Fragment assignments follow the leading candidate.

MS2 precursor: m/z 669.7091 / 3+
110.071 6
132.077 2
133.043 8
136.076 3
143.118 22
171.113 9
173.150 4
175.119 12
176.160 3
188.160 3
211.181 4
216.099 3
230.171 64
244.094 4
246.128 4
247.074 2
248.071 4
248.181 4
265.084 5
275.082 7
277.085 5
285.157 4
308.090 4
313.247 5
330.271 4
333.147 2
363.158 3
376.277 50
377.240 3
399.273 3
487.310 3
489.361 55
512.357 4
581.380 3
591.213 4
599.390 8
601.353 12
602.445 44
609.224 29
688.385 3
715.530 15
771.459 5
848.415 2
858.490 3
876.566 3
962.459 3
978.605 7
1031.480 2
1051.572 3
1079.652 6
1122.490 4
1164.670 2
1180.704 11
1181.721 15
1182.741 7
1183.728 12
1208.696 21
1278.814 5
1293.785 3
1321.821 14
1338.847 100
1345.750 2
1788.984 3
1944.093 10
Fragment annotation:
- 133.043: imm. C(cam)
- 143.118: a2
- 171.113: b2
- 230.171: cleaved tag
- 285.157: b3
- 376.277: y1
- 489.361: y2
- 601.353: internal-NEK[+229.1629]
- 602.445: y3
- 688.385: internal-NEK[+229.1629]S
- 715.530: y4
- 771.459: b5
- 858.490: b6
Match: AVNEK[+229.1629]SC[+57.0215]NC[+57.0215]LLLK[+229.1629]
How sure: 99%
Modified residues: a TMT 6/10/11-plex tag on K5, carbamidomethylation on C7, carbamidomethylation on C9 and a TMT 6/10/11-plex tag on K13; Monoisotopic mass: 2006.1058 Da; Explained intensity: 43%; From protein: Alpha-enolase (ENO1, P06733); Location: 331-343; Organism: Homo sapiens; Observed mass: 2006.105 Da; Stretches of unproven order: A1-V2, E4-K5, C7-C9

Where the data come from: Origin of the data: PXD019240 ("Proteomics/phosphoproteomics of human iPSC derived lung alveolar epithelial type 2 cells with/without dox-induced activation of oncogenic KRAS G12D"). Species sampled: Homo sapiens. Sample conditions: strain: iPSC line with NKX2-1 GFP and SFTPC tdTomato reporters; material: iPSC-derived alveolar epithelial type 2 cells; genotype: doxycycline-inducible KRAS G12D in AAVS1; extract: whole proteome; tmt mix: doxycycline vs vehicle. Cleavage enzyme: trypsin. The instrument was Q Exactive HF-X. Where isotope peaks gave a fragment's charge, it was converted to its singly charged m/z.